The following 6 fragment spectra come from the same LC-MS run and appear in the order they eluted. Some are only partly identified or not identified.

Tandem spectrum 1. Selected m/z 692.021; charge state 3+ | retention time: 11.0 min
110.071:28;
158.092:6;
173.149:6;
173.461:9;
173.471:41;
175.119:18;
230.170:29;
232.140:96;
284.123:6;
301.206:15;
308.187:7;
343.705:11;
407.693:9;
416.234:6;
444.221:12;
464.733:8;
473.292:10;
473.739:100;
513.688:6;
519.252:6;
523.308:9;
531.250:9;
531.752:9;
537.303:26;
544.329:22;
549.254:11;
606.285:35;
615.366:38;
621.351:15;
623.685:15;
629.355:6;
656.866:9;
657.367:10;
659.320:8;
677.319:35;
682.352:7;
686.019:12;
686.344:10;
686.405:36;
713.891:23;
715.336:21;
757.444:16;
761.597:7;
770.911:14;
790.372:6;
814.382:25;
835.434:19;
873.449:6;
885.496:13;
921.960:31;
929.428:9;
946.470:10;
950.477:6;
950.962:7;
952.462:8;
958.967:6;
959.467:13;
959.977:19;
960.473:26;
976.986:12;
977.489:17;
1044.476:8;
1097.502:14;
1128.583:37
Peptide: [TMT6plex]-AATAAAAQQN[Deamidated]GSTTRPN[Deamidated]GR
Assignment confidence: almost certain
Elemental formula: C80[13C]4H141N28[15N]O32
Marked peaks:
110.071:28 <?>;
158.092:6 <y1-NH3>;
173.149:6 <?>;
173.461:9 <?>;
173.471:41 <?>;
175.119:18 <y1>;
230.170:29 <cleaved tag>;
232.140:96 <y2>;
284.123:6 <?>;
301.206:15 <b1>;
308.187:7 <?>;
343.705:11 <?>;
407.693:9 <?>;
416.234:6 <?>;
444.221:12 <y4>;
464.733:8 <y9-H2O²⁺>;
473.292:10 <b3>;
473.739:100 <y9²⁺>;
513.688:6 <?>;
519.252:6 <?>;
523.308:9 <?>;
531.250:9 <y10²⁺>;
531.752:9 <y10²⁺ iso1>;
537.303:26 <?>;
544.329:22 <b4>;
549.254:11 <?>;
606.285:35 <?>;
615.366:38 <b5>;
621.351:15 <?>;
623.685:15 <?>;
629.355:6 <?>;
656.866:9 <?>;
657.367:10 <?>;
659.320:8 <?>;
677.319:35 <?>;
682.352:7 <?>;
686.019:12 <prec-H2O³⁺>;
686.344:10 <prec-NH3³⁺>;
686.405:36 <b6>;
713.891:23 <?>;
715.336:21 <?>;
757.444:16 <b7>;
761.597:7 <?>;
770.911:14 <?>;
790.372:6 <?>;
814.382:25 <?>;
835.434:19 <?>;
873.449:6 <?>;
885.496:13 <b8>;
921.960:31 <b17²⁺>;
929.428:9 <?>;
946.470:10 <y9>;
950.477:6 <b18²⁺>;
950.962:7 <?>;
952.462:8 <?>;
958.967:6 <?>;
959.467:13 <?>;
959.977:19 <?>;
960.473:26 <?>;
976.986:12 <?>;
977.489:17 <?>;
1044.476:8 <y10-NH3>;
1097.502:14 <?>;
1128.583:37 <b10>

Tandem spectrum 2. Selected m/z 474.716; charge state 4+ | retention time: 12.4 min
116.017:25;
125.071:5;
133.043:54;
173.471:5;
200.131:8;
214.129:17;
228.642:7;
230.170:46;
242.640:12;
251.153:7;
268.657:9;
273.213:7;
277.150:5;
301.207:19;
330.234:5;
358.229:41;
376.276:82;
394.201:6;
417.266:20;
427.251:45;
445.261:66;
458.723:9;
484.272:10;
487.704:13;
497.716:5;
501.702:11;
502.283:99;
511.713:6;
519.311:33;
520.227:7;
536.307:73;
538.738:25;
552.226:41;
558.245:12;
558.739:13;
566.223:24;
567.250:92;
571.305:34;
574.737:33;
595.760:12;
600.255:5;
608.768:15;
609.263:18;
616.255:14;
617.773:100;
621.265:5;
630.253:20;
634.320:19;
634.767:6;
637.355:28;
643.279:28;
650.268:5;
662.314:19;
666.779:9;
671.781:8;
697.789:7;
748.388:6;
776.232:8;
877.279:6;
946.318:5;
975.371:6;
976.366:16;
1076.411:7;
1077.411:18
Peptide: [TMT6plex]-AGSGC[Carbamidomethyl]TGC[Carbamidomethyl]EQTC[Carbamidomethyl]K[TMT6plex] with a sodium ion in place of a proton (+21.982 Da) (unlocalised)
Assignment confidence: highly likely
Marked peaks:
116.017:25 <?>;
125.071:5 <?>;
133.043:54 <immonium C(cam)>;
173.471:5 <?>;
200.131:8 <?>;
214.129:17 <?>;
228.642:7 <?>;
230.170:46 <cleaved tag>;
242.640:12 <?>;
251.153:7 <?>;
268.657:9 <y2²⁺>;
273.213:7 <a1>;
277.150:5 <?>;
301.207:19 <b1>;
330.234:5 <a2>;
358.229:41 <b2>;
376.276:82 <y1>;
394.201:6 <?>;
417.266:20 <a3>;
427.251:45 <b3-H2O>;
445.261:66 <b3>;
458.723:9 <y5²⁺>;
484.272:10 <b4-H2O>;
487.704:13 <?>;
497.716:5 <?>;
501.702:11 <?>;
502.283:99 <b4>;
511.713:6 <?>;
519.311:33 <?>;
520.227:7 <?>;
536.307:73 <y2>;
538.738:25 <y6²⁺>;
552.226:41 <?>;
558.245:12 <y7-H2O²⁺>;
558.739:13 <y7-NH3²⁺>;
566.223:24 <?>;
567.250:92 <y7²⁺>;
571.305:34 <?>;
574.737:33 <?>;
595.760:12 <?>;
600.255:5 <?>;
608.768:15 <y8-H2O²⁺>;
609.263:18 <y8-NH3²⁺>;
616.255:14 <?>;
617.773:100 <y8²⁺>;
621.265:5 <?>;
630.253:20 <?>;
634.320:19 <a5>;
634.767:6 <?>;
637.355:28 <y3>;
643.279:28 <?>;
650.268:5 <?>;
662.314:19 <b5>;
666.779:9 <?>;
671.781:8 <?>;
697.789:7 <y9²⁺>;
748.388:6 <y4-NH3>;
776.232:8 <?>;
877.279:6 <?>;
946.318:5 <?>;
975.371:6 <?>;
976.366:16 <?>;
1076.411:7 <?>;
1077.411:18 <?>

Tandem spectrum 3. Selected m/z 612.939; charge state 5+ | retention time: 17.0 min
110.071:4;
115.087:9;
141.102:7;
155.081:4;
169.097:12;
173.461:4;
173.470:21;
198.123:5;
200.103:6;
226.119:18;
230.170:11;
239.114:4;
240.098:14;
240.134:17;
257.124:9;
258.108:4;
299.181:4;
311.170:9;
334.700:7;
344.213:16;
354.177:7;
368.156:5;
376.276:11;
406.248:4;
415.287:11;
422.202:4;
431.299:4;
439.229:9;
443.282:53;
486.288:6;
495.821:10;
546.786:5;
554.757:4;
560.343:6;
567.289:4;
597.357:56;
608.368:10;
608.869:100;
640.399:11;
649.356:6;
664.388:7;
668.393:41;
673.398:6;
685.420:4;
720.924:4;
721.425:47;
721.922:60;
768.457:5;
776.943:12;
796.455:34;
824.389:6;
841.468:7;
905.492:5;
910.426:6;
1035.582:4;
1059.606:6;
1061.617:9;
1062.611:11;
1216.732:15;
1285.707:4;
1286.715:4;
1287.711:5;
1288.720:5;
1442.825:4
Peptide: [TMT6plex]-NVPGAQPAAAQQQQPQ[Deamidated]PEEQK[TMT6plex]K[TMT6plex]
Assignment confidence: more likely than not
Runners-up: [TMT6plex]-NVPGAQPAAAQQQQPQPEEQK[TMT6plex]K[TMT6plex] picked at isotope +1 [less likely]; [TMT6plex]-NVPGAQPAAAQQ[Deamidated]QQPQPEEQK[TMT6plex]K[TMT6plex] [less likely]; [TMT6plex]-NVPGAQPAAAQ[Deamidated]QQQPQPEEQK[TMT6plex]K[TMT6plex] [less likely]
Marked peaks (best match):
110.071:4 <?>;
115.087:9 <?>;
141.102:7 <int. PA-CO>;
155.081:4 <int. PG>;
169.097:12 <int. PA>;
173.461:4 <?>;
173.470:21 <?>;
198.123:5 <int. QP-CO>;
200.103:6 <int. AQ>;
226.119:18 <int. QP>;
230.170:11 <cleaved tag>;
239.114:4 <?>;
240.098:14 <int. EQ-H2O>;
240.134:17 <int. PAA>;
257.124:9 <int. QQ>;
258.108:4 <int. EQ>;
299.181:4 <?>;
311.170:9 <int. PAAA>;
334.700:7 <?>;
344.213:16 <b1>;
354.177:7 <int. QQP>;
368.156:5 <?>;
376.276:11 <y1>;
406.248:4 <y6³⁺>;
415.287:11 <a2>;
422.202:4 <?>;
431.299:4 <y3²⁺>;
439.229:9 <int. PAAAQ>;
443.282:53 <b2>;
486.288:6 <?>;
495.821:10 <y4²⁺>;
546.786:5 <?>;
554.757:4 <?>;
560.343:6 <y5²⁺>;
567.289:4 <int. PAAAQQ>;
597.357:56 <b4>;
608.368:10 <?>;
608.869:100 <y6²⁺>;
640.399:11 <a5>;
649.356:6 <?>;
664.388:7 <y7-H2O²⁺>;
668.393:41 <b5>;
673.398:6 <?>;
685.420:4 <?>;
720.924:4 <?>;
721.425:47 <?>;
721.922:60 <y8²⁺>;
768.457:5 <a6>;
776.943:12 <y9-H2O²⁺>;
796.455:34 <b6>;
824.389:6 <?>;
841.468:7 <y10-NH3²⁺>;
905.492:5 <y11-NH3²⁺>;
910.426:6 <?>;
1035.582:4 <b9>;
1059.606:6 <?>;
1061.617:9 <?>;
1062.611:11 <?>;
1216.732:15 <y6>;
1285.707:4 <?>;
1286.715:4 <?>;
1287.711:5 <?>;
1288.720:5 <?>;
1442.825:4 <y8>

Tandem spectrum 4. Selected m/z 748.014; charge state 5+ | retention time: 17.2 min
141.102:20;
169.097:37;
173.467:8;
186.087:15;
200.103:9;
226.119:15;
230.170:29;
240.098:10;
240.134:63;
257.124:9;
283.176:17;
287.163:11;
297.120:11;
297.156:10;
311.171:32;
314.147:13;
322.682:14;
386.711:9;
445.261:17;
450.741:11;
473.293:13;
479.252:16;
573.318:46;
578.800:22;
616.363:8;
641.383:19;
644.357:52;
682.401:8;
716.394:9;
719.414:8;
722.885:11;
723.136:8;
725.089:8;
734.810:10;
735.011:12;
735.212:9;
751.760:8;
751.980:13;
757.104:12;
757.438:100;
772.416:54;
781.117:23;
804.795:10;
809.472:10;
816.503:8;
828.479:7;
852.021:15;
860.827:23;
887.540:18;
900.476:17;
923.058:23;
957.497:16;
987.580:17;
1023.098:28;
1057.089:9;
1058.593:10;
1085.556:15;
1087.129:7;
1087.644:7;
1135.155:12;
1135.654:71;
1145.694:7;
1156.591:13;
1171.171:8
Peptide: [TMT6plex]-SQQAQQGQAPAAAPQAEAAAEK[TMT6plex]PK[TMT6plex]E[Carbamidomethyl]EK[TMT6plex]
Assignment confidence: less likely
Runners-up: [TMT6plex]-SQQAQQGQAPAAAPQAEAAAEK[TMT6plex]PK[TMT6plex]EE[Carbamidomethyl]K[TMT6plex] [less likely]
Marked peaks (best match):
141.102:20 <int. AP-CO>;
169.097:37 <int. AP>;
173.467:8 <?>;
186.087:15 <int. QG>;
200.103:9 <int. QA>;
226.119:15 <int. PQ>;
230.170:29 <cleaved tag>;
240.098:10 <?>;
240.134:63 <int. APA>;
257.124:9 <int. QQ>;
283.176:17 <?>;
287.163:11 <?>;
297.120:11 <?>;
297.156:10 <int. QAP>;
311.171:32 <int. APAA>;
314.147:13 <int. QQG>;
322.682:14 <?>;
386.711:9 <?>;
445.261:17 <b2>;
450.741:11 <?>;
473.293:13 <?>;
479.252:16 <?>;
573.318:46 <b3>;
578.800:22 <?>;
616.363:8 <a4>;
641.383:19 <int. PK[TMT6plex]E[Carbamidomethyl]>;
644.357:52 <b4>;
682.401:8 <y12³⁺>;
716.394:9 <?>;
719.414:8 <?>;
722.885:11 <?>;
723.136:8 <?>;
725.089:8 <y13³⁺>;
734.810:10 <?>;
735.011:12 <?>;
735.212:9 <?>;
751.760:8 <?>;
751.980:13 <y6²⁺>;
757.104:12 <?>;
757.438:100 <y14³⁺>;
772.416:54 <b5>;
781.117:23 <y15³⁺>;
804.795:10 <y16³⁺>;
809.472:10 <?>;
816.503:8 <y7²⁺>;
828.479:7 <y17³⁺>;
852.021:15 <y8²⁺>;
860.827:23 <y18³⁺>;
887.540:18 <y9²⁺>;
900.476:17 <b6>;
923.058:23 <y10²⁺>;
957.497:16 <b7>;
987.580:17 <y11²⁺>;
1023.098:28 <y12²⁺>;
1057.089:9 <?>;
1058.593:10 <?>;
1085.556:15 <b8>;
1087.129:7 <y13²⁺>;
1087.644:7 <?>;
1135.155:12 <?>;
1135.654:71 <y14²⁺>;
1145.694:7 <y5>;
1156.591:13 <b9>;
1171.171:8 <y15²⁺>

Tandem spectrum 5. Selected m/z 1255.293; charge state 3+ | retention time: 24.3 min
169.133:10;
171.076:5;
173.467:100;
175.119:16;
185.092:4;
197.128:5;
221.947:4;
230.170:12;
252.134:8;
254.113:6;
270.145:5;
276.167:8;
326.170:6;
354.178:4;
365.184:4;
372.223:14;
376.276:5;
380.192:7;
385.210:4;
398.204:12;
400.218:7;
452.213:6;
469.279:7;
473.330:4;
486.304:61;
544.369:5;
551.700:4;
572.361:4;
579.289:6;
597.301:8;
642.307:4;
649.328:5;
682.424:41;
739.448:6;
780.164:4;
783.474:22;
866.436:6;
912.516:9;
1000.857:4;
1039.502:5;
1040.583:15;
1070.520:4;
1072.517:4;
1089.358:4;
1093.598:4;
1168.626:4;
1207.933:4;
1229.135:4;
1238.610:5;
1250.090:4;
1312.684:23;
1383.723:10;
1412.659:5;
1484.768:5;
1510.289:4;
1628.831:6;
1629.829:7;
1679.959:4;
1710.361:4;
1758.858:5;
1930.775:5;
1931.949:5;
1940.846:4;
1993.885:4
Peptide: QAPATQPTASSPTPSSITSPVEGSTAGSQQETPVPLTR
Assignment confidence: highly likely
Elemental formula: C158H259N45O61
Marked peaks:
169.133:10 <int. PV-CO>;
171.076:5 <?>;
173.467:100 <?>;
175.119:16 <y1>;
185.092:4 <int. SP>;
197.128:5 <int. PV>;
221.947:4 <?>;
230.170:12 <?>;
252.134:8 <int. PAT-H2O>;
254.113:6 <?>;
270.145:5 <int. PAT>;
276.167:8 <y2>;
326.170:6 <int. PVE>;
354.178:4 <?>;
365.184:4 <?>;
372.223:14 <y3-NH3>;
376.276:5 <?>;
380.192:7 <?>;
385.210:4 <int. PSSI>;
398.204:12 <int. PATQ>;
400.218:7 <?>;
452.213:6 <b5-NH3>;
469.279:7 <y4-NH3>;
473.330:4 <?>;
486.304:61 <y4>;
544.369:5 <?>;
551.700:4 <?>;
572.361:4 <?>;
579.289:6 <b6-H2O>;
597.301:8 <b6>;
642.307:4 <?>;
649.328:5 <?>;
682.424:41 <y6>;
739.448:6 <?>;
780.164:4 <?>;
783.474:22 <y7>;
866.436:6 <b9>;
912.516:9 <y8>;
1000.857:4 <?>;
1039.502:5 <?>;
1040.583:15 <y9>;
1070.520:4 <?>;
1072.517:4 <?>;
1089.358:4 <?>;
1093.598:4 <?>;
1168.626:4 <y10>;
1207.933:4 <?>;
1229.135:4 <?>;
1238.610:5 <b13>;
1250.090:4 <?>;
1312.684:23 <y12>;
1383.723:10 <y13>;
1412.659:5 <?>;
1484.768:5 <y14>;
1510.289:4 <?>;
1628.831:6 <y16>;
1629.829:7 <y16 iso1>;
1679.959:4 <?>;
1710.361:4 <?>;
1758.858:5 <?>;
1930.775:5 <?>;
1931.949:5 <?>;
1940.846:4 <?>;
1993.885:4 <?>

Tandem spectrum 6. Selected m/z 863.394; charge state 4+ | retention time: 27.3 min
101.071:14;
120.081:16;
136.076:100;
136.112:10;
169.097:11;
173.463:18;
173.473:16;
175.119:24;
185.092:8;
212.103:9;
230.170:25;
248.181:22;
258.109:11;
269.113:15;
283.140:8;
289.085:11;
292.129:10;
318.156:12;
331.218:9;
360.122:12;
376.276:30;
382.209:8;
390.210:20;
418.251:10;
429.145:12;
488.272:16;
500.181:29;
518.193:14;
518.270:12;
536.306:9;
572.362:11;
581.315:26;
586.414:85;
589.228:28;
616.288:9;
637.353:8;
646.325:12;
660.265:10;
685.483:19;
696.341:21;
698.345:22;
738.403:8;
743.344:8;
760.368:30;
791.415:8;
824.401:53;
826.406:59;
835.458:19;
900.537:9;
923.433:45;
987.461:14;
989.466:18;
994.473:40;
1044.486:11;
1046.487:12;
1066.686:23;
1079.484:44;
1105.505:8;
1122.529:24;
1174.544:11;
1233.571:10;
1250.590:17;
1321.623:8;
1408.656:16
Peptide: [TMT6plex]-TSYN[Deamidated]QYGQGEAASYYQSAQQAYNQQSQR picked at isotope +1
Assignment confidence: highly likely
Elemental formula: C144[13C]4H214N41[15N]O54
Marked peaks:
101.071:14 <immonium Q>;
120.081:16 <?>;
136.076:100 <immonium Y>;
136.112:10 <?>;
169.097:11 <?>;
173.463:18 <?>;
173.473:16 <?>;
175.119:24 <y1>;
185.092:8 <?>;
212.103:9 <?>;
230.170:25 <cleaved tag>;
248.181:22 <?>;
258.109:11 <int. GEA>;
269.113:15 <?>;
283.140:8 <?>;
289.085:11 <?>;
292.129:10 <int. QY>;
318.156:12 <?>;
331.218:9 <b1>;
360.122:12 <?>;
376.276:30 <?>;
382.209:8 <?>;
390.210:20 <y3>;
418.251:10 <b2>;
429.145:12 <?>;
488.272:16 <?>;
500.181:29 <?>;
518.193:14 <?>;
518.270:12 <y4>;
536.306:9 <?>;
572.362:11 <?>;
581.315:26 <b3>;
586.414:85 <?>;
589.228:28 <?>;
616.288:9 <?>;
637.353:8 <?>;
646.325:12 <y5>;
660.265:10 <?>;
685.483:19 <?>;
696.341:21 <b4>;
698.345:22 <?>;
738.403:8 <?>;
743.344:8 <y6-NH3>;
760.368:30 <y6>;
791.415:8 <?>;
824.401:53 <b5>;
826.406:59 <?>;
835.458:19 <?>;
900.537:9 <?>;
923.433:45 <y7>;
987.461:14 <b6>;
989.466:18 <?>;
994.473:40 <y8>;
1044.486:11 <b7>;
1046.487:12 <y18²⁺>;
1066.686:23 <?>;
1079.484:44 <?>;
1105.505:8 <y9-NH3>;
1122.529:24 <y9>;
1174.544:11 <?>;
1233.571:10 <y10-NH3>;
1250.590:17 <y10>;
1321.623:8 <y11>;
1408.656:16 <y12>

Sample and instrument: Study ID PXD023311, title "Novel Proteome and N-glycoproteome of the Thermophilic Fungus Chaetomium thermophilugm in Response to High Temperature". Organism(s): Thermochaetoides thermophila. Conditions of this sample: strain: CGMCC 3.17990; material: mycelium; medium: CCM medium; time: 3 days growth; temperature: 30, 50 and 55 °C mixed in one TMT set; fraction: 4. The digesting enzyme was trypsin. Mass spectrometer: Q Exactive Plus. Fragmentation method: HCD.